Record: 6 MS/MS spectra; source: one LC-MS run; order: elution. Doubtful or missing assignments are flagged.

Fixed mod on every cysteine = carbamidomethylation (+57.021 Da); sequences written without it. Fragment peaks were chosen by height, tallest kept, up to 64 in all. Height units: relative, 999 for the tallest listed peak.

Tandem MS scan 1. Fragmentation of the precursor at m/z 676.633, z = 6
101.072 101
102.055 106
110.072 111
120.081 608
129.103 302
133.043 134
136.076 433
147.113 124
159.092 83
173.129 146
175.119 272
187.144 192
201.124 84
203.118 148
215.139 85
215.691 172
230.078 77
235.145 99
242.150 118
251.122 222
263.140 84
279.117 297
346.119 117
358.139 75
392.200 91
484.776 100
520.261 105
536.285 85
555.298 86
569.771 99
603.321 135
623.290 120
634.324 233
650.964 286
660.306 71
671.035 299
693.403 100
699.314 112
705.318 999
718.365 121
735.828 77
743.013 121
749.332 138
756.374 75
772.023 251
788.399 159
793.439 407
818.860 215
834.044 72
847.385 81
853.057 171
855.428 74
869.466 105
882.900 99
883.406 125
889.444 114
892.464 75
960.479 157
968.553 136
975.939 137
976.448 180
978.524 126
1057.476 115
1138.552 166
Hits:
- FMIQGGDFSNQN(deam)GTGGESIYGEKFEDENFHYKHDR [65%]
- FMIQGGDFSN(deam)QNGTGGESIYGEKFEDENFHYKHDR [15%]
- FMIQGGDFSNQNGTGGESIYGEKFEDENFHYKHDR picked at isotope +1 [5%]
Either deamidation, or the instrument picked a heavier isotope.
Marked peaks (top candidate):
101.072 101 imm Q
102.055 106 imm E
110.072 111 imm H
120.081 608 imm F
129.103 302 unassigned
133.043 134 unassigned
136.076 433 imm Y
147.113 124 unassigned
159.092 83 unassigned
173.129 146 int SI-CO
175.119 272 y1
187.144 192 unassigned
201.124 84 int SI
203.118 148 unassigned
215.139 85 unassigned
215.691 172 unassigned
230.078 77 int GGD
235.145 99 unassigned
242.150 118 int IQ
251.122 222 a2
263.140 84 unassigned
279.117 297 b2
346.119 117 unassigned
358.139 75 int NQN(deam)
392.200 91 b3
484.776 100 unassigned
520.261 105 b4
536.285 85 unassigned
555.298 86 y4
569.771 99 unassigned
603.321 135 unassigned
623.290 120 y9++
634.324 233 unassigned
650.964 286 y15+++
660.306 71 unassigned
671.035 299 unassigned
693.403 100 unassigned
699.314 112 unassigned
705.318 999 y16+++
718.365 121 y5
735.828 77 unassigned
743.013 121 y17+++
749.332 138 b7
756.374 75 unassigned
772.023 251 y18+++
788.399 159 unassigned
793.439 407 unassigned
818.860 215 y12++
834.044 72 y20+++
847.385 81 unassigned
853.057 171 y21+++
855.428 74 y6
869.466 105 unassigned
882.900 99 y13++
883.406 125 y13++ iso1
889.444 114 unassigned
892.464 75 unassigned
960.479 157 unassigned
968.553 136 unassigned
975.939 137 y15++
976.448 180 y15++ iso1
978.524 126 unassigned
1057.476 115 y16++
1138.552 166 unassigned

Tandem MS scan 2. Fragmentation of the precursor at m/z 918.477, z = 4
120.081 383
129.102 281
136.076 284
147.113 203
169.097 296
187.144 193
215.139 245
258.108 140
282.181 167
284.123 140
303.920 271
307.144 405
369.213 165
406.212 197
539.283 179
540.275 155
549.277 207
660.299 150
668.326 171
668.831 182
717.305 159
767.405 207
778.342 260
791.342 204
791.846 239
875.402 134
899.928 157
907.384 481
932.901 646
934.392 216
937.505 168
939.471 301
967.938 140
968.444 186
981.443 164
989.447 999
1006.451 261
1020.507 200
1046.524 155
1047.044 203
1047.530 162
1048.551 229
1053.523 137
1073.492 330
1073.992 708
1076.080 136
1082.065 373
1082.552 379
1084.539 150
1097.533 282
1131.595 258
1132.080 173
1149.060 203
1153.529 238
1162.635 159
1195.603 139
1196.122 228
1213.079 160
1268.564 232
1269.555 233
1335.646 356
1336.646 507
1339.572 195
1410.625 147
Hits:
- QSKPVTTPEEIAQVATISANGDKDIGN(deam)IISDAMKK [30%]
- QSKPVTTPEEIAQVATISAN(deam)GDKDIGNIISDAMKK [25%]
Too few site-determining ions to place the modification firmly.
Marked peaks (top candidate):
120.081 383 unassigned
129.102 281 y1-H2O
136.076 284 unassigned
147.113 203 y1
169.097 296 unassigned
187.144 193 unassigned
215.139 245 unassigned
258.108 140 unassigned
282.181 167 unassigned
284.123 140 unassigned
303.920 271 unassigned
307.144 405 unassigned
369.213 165 unassigned
406.212 197 unassigned
539.283 179 y10++
540.275 155 b10-H2O++
549.277 207 b10++
660.299 150 unassigned
668.326 171 unassigned
668.831 182 unassigned
717.305 159 unassigned
767.405 207 unassigned
778.342 260 unassigned
791.342 204 unassigned
791.846 239 unassigned
875.402 134 unassigned
899.928 157 unassigned
907.384 481 unassigned
932.901 646 unassigned
934.392 216 unassigned
937.505 168 unassigned
939.471 301 y18++
967.938 140 unassigned
968.444 186 unassigned
981.443 164 unassigned
989.447 999 unassigned
1006.451 261 unassigned
1020.507 200 unassigned
1046.524 155 y20++
1047.044 203 unassigned
1047.530 162 unassigned
1048.551 229 unassigned
1053.523 137 b21-NH3++
1073.492 330 unassigned
1073.992 708 unassigned
1076.080 136 unassigned
1082.065 373 y21++
1082.552 379 unassigned
1084.539 150 unassigned
1097.533 282 b10
1131.595 258 y22++
1132.080 173 unassigned
1149.060 203 unassigned
1153.529 238 unassigned
1162.635 159 unassigned
1195.603 139 y23++
1196.122 228 unassigned
1213.079 160 unassigned
1268.564 232 unassigned
1269.555 233 unassigned
1335.646 356 unassigned
1336.646 507 unassigned
1339.572 195 unassigned
1410.625 147 unassigned

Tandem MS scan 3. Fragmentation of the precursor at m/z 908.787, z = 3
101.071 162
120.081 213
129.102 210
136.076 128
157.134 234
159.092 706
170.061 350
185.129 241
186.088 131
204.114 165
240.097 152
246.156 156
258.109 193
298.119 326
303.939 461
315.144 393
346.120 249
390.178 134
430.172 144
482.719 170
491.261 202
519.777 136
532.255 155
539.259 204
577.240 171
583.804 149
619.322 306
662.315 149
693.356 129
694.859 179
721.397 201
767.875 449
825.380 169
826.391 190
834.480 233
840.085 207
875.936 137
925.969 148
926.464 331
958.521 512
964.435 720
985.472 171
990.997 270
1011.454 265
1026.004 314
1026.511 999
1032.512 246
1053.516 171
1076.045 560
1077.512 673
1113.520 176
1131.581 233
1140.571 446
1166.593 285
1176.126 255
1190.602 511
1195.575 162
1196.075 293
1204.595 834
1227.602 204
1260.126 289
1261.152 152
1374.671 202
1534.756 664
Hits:
- HEPVGVCGQIIPW(diox)NFPLVMQGWK [35%]
Marked peaks:
101.071 162 imm Q
120.081 213 imm F
129.102 210 y1-H2O
136.076 128 unassigned
157.134 234 unassigned
159.092 706 imm W
170.061 350 unassigned
185.129 241 unassigned
186.088 131 unassigned
204.114 165 unassigned
240.097 152 unassigned
246.156 156 unassigned
258.109 193 unassigned
298.119 326 unassigned
303.939 461 unassigned
315.144 393 unassigned
346.120 249 int CGQ
390.178 134 b7++
430.172 144 int PW(diox)N
482.719 170 b9++
491.261 202 unassigned
519.777 136 unassigned
532.255 155 unassigned
539.259 204 b10++
577.240 171 int PW(diox)NF
583.804 149 unassigned
619.322 306 b6
662.315 149 unassigned
693.356 129 unassigned
694.859 179 unassigned
721.397 201 unassigned
767.875 449 y12++
825.380 169 unassigned
826.391 190 unassigned
834.480 233 unassigned
840.085 207 unassigned
875.936 137 unassigned
925.969 148 unassigned
926.464 331 unassigned
958.521 512 y8
964.435 720 b9
985.472 171 unassigned
990.997 270 unassigned
1011.454 265 unassigned
1026.004 314 unassigned
1026.511 999 unassigned
1032.512 246 unassigned
1053.516 171 y17++
1076.045 560 unassigned
1077.512 673 b10
1113.520 176 unassigned
1131.581 233 y19++
1140.571 446 unassigned
1166.593 285 unassigned
1176.126 255 unassigned
1190.602 511 b11
1195.575 162 unassigned
1196.075 293 unassigned
1204.595 834 unassigned
1227.602 204 unassigned
1260.126 289 unassigned
1261.152 152 unassigned
1374.671 202 unassigned
1534.756 664 y12

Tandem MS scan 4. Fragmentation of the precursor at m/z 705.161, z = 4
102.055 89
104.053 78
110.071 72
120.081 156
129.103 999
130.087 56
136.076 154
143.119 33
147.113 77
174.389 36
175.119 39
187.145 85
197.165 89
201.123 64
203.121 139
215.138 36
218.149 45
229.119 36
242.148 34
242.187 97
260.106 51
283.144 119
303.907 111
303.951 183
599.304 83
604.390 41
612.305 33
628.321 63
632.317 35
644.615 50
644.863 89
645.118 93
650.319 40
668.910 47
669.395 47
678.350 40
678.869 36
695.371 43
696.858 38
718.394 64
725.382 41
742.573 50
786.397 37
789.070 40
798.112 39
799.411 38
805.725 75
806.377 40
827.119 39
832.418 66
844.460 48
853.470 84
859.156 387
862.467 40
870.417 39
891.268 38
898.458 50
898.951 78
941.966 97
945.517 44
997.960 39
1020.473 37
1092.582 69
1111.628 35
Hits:
- KIPSGLQELKYLQIIFLHYNSIAK picked at isotope +1 [85%]
- KIPSGLQELKYLQ(deam)IIFLHYNSIAK [5%]
Either deamidation, or the instrument picked a heavier isotope.
Bonds covered: 9 of 23
Marked peaks (top candidate):
102.055 89 imm E
104.053 78 unassigned
110.071 72 imm H
120.081 156 imm F
129.103 999 y1-H2O
130.087 56 y1-NH3
136.076 154 imm Y
143.119 33 unassigned
147.113 77 y1
174.389 36 unassigned
175.119 39 unassigned
187.145 85 unassigned
197.165 89 unassigned
201.123 64 y2-NH3
203.121 139 unassigned
215.138 36 unassigned
218.149 45 y2
229.119 36 unassigned
242.148 34 b5++
242.187 97 b2
260.106 51 unassigned
283.144 119 unassigned
303.907 111 unassigned
303.951 183 unassigned
599.304 83 unassigned
604.390 41 unassigned
612.305 33 unassigned
628.321 63 unassigned
632.317 35 unassigned
644.615 50 y22++++
644.863 89 y22++++ iso1
645.118 93 y22++++ iso2
650.319 40 unassigned
668.910 47 unassigned
669.395 47 unassigned
678.350 40 y6-NH3
678.869 36 unassigned
695.371 43 y6
696.858 38 unassigned
718.394 64 unassigned
725.382 41 unassigned
742.573 50 unassigned
786.397 37 unassigned
789.070 40 unassigned
798.112 39 unassigned
799.411 38 unassigned
805.725 75 unassigned
806.377 40 unassigned
827.119 39 unassigned
832.418 66 y7
844.460 48 unassigned
853.470 84 b8
859.156 387 y22+++
862.467 40 unassigned
870.417 39 unassigned
891.268 38 unassigned
898.458 50 unassigned
898.951 78 unassigned
941.966 97 unassigned
945.517 44 y8
997.960 39 unassigned
1020.473 37 unassigned
1092.582 69 y9
1111.628 35 unassigned

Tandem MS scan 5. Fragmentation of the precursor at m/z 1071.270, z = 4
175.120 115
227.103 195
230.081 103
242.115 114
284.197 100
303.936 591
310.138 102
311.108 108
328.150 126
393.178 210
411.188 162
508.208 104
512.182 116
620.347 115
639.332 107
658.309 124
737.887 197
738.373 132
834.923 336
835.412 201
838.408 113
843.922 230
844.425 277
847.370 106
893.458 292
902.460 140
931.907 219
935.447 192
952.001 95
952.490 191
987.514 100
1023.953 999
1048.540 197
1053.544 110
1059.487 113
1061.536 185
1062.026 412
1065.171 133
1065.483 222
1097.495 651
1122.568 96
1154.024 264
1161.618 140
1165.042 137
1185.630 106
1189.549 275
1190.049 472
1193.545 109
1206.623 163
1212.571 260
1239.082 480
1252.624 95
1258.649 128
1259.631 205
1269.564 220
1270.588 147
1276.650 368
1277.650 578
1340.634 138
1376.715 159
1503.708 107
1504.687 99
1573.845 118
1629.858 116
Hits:
- QHAAVLEEGILDPETTVVAIFPSPMMYAGPTEVQWHCR picked at isotope +2 [90%]
Bonds covered: 16 of 37
Marked peaks:
175.120 115 y1
227.103 195 int PE
230.081 103 unassigned
242.115 114 unassigned
284.197 100 int AVL
303.936 591 unassigned
310.138 102 int PET-H2O
311.108 108 unassigned
328.150 126 int PET
393.178 210 unassigned
411.188 162 unassigned
508.208 104 unassigned
512.182 116 unassigned
620.347 115 b6
639.332 107 unassigned
658.309 124 unassigned
737.887 197 unassigned
738.373 132 unassigned
834.923 336 unassigned
835.412 201 unassigned
838.408 113 unassigned
843.922 230 b16-H2O++
844.425 277 b16-NH3++
847.370 106 unassigned
893.458 292 b17-H2O++
902.460 140 b17++
931.907 219 y15++
935.447 192 b9
952.001 95 b18++
952.490 191 unassigned
987.514 100 b19++
1023.953 999 y17++
1048.540 197 b10
1053.544 110 unassigned
1059.487 113 unassigned
1061.536 185 unassigned
1062.026 412 unassigned
1065.171 133 unassigned
1065.483 222 unassigned
1097.495 651 y18++
1122.568 96 unassigned
1154.024 264 y19++
1161.618 140 b11
1165.042 137 unassigned
1185.630 106 unassigned
1189.549 275 y20++
1190.049 472 y20++ iso1
1193.545 109 unassigned
1206.623 163 unassigned
1212.571 260 y9
1239.082 480 y21++
1252.624 95 unassigned
1258.649 128 b12-H2O
1259.631 205 b12-NH3
1269.564 220 y10
1270.588 147 unassigned
1276.650 368 b12
1277.650 578 b12 iso1
1340.634 138 y11
1376.715 159 unassigned
1503.708 107 y12
1504.687 99 unassigned
1573.845 118 unassigned
1629.858 116 unassigned

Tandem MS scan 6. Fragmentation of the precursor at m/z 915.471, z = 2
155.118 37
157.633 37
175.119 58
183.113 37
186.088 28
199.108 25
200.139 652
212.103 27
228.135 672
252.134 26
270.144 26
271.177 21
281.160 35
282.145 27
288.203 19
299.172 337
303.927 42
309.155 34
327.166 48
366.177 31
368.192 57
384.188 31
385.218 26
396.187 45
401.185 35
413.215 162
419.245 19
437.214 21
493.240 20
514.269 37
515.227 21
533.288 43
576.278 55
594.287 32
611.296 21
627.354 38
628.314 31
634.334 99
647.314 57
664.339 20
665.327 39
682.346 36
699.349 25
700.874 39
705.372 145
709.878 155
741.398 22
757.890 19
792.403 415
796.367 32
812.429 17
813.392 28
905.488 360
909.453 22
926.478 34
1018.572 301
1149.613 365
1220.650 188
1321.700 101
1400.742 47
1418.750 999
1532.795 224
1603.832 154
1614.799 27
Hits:
- NIAN(-nh3)P(ox)TAMLLSATNMLR [35%]
- NIAN(-nh3)PTAM(ox)LLSATNMLR [10%]
Too few site-determining ions to place the modification firmly.
Marked peaks (top candidate):
155.118 37 unassigned
157.633 37 unassigned
175.119 58 y1
183.113 37 unassigned
186.088 28 unassigned
199.108 25 unassigned
200.139 652 a2
212.103 27 unassigned
228.135 672 b2
252.134 26 unassigned
270.144 26 unassigned
271.177 21 a3
281.160 35 b3-H2O
282.145 27 b3-NH3
288.203 19 y2
299.172 337 b3
303.927 42 unassigned
309.155 34 unassigned
327.166 48 unassigned
366.177 31 unassigned
368.192 57 a4
384.188 31 unassigned
385.218 26 unassigned
396.187 45 b4
401.185 35 unassigned
413.215 162 unassigned
419.245 19 y3
437.214 21 unassigned
493.240 20 unassigned
514.269 37 unassigned
515.227 21 unassigned
533.288 43 y4
576.278 55 unassigned
594.287 32 unassigned
611.296 21 unassigned
627.354 38 unassigned
628.314 31 unassigned
634.334 99 y5
647.314 57 unassigned
664.339 20 unassigned
665.327 39 unassigned
682.346 36 unassigned
699.349 25 unassigned
700.874 39 unassigned
705.372 145 y6
709.878 155 unassigned
741.398 22 unassigned
757.890 19 unassigned
792.403 415 y7
796.367 32 unassigned
812.429 17 unassigned
813.392 28 unassigned
905.488 360 y8
909.453 22 unassigned
926.478 34 unassigned
1018.572 301 y9
1149.613 365 y10
1220.650 188 y11
1321.700 101 y12
1400.742 47 unassigned
1418.750 999 unassigned
1532.795 224 unassigned
1603.832 154 unassigned
1614.799 27 unassigned

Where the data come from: The origin of the sample is Mus musculus. MTBE/MeOH/NH4Cl extraction; protein pellet lysed in urea, reduced, alkylated, trypsin digested, C18 desalted; nanoLC Q Exactive HF-X, DDA, positive mode. Sample conditions: genotype: wild type; health: healthy. Proteolytic enzyme: trypsin. Tandem mass spectra were obtained on Q Exactive HF-X by means of HCD fragmentation.